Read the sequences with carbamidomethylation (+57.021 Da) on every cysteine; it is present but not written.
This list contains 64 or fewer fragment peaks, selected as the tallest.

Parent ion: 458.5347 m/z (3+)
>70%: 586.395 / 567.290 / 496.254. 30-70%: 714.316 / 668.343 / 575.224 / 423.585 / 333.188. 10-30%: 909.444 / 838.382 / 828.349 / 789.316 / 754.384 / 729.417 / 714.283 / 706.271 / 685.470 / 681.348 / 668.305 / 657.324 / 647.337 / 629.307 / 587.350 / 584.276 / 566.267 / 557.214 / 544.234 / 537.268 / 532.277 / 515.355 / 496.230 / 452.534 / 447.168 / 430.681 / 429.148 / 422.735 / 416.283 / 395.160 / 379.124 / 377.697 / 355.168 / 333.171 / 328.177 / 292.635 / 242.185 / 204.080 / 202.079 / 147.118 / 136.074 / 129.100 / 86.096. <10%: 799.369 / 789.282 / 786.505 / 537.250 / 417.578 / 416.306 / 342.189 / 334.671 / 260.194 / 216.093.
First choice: CASQAGMTAYGTR (confident)
Modifications: only the fixed ones
Chemical formula: C54H88N18O20S2
Calculated mass: 1372.5864 Da
Precursor mass error: -3.0 ppm
Intensity explained: 37%
Backbone bonds with an ion: 6 of 12
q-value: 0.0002
From protein: Calponin-3 (CNN3, Q15417)
Organism: Homo sapiens
Stretches of unproven order: C1-Q4, A5-G6, G11-R13
Fragment ions:
136.074: immonium Y
204.080: a2
333.188: y3
334.671: y6^2+
429.148: b4-18
447.168: b4
452.534: p-18^3+
496.254: y4
557.214: b6-18
567.290: y5
575.224: b6
668.343: y6
706.271: b7
789.316: b8-18
799.369: y7
838.382: y8-18

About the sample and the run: Material from Homo sapiens was analysed. Sample conditions: material: induced pluripotent stem cells; strain: 32R1-P32. Digestion of the proteins employed trypsin. What were the spectra measured on? TripleTOF 5600.